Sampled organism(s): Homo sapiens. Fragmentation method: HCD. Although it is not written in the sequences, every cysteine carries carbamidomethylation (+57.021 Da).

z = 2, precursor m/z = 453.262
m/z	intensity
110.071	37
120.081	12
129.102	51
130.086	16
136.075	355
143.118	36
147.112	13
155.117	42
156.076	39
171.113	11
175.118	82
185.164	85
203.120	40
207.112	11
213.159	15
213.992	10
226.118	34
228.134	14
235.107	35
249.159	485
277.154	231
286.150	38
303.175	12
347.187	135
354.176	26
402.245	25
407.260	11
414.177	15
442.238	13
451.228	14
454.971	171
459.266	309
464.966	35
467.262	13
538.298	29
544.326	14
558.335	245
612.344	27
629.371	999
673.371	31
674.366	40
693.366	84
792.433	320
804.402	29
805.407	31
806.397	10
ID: IYAVGVQR
Assignment confidence: 0.99
Alternative assignments: none in contention
PTMs: none
Chemical formula: C41H68N12O11
Bonds covered: 7 of 7
Protein: Matrilin-4 (MATN4, O95460)
Fragment assignments:
136.08 imm(Y)
143.12 internal-AV-CO
171.11 internal-AV
175.12 y1+
207.11 internal-YA-CO
228.13 internal-VQ
235.11 internal-YA
249.16 a2+
277.15 b2+
286.15 y2-NH3+
303.18 y2+
402.25 y3+
442.24 y4-NH3+
459.27 y4+
558.34 y5+
612.34 y6-NH3+
629.37 y6+
792.43 y7+